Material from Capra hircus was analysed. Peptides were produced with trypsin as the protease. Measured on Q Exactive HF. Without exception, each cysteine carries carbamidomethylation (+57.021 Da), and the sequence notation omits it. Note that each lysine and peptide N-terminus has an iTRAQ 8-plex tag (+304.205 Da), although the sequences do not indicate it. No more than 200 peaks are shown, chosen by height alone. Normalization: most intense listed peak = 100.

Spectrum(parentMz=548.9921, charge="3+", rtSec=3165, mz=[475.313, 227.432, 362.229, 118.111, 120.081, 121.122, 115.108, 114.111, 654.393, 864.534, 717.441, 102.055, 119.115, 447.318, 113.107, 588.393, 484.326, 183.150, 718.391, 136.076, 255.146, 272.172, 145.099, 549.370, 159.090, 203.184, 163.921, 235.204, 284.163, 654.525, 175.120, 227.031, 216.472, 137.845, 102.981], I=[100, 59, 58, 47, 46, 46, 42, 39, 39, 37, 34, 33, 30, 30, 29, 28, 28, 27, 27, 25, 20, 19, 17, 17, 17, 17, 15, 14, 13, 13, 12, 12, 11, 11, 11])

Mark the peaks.
y_1 +R: 175.120
y_2 +P: 272.172
y_4 +IV: 484.326
y_6 +SM(ox): 718.391
b_1 +G: 362.229
b_2 +L: 475.313
b_3 +I: 588.393
b_4 +E: 717.441
y_2-NH3: 255.146
y_6-CH4SO: 654.393
a_2: 447.318
immonium E: 102.055
tag reporter: 113.107
tag reporter: 114.111
tag reporter: 115.108
tag reporter: 118.111
tag reporter: 119.115
tag reporter: 121.122

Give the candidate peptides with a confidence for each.
  GLIEPISM(ox)IVPR (prob. 99%)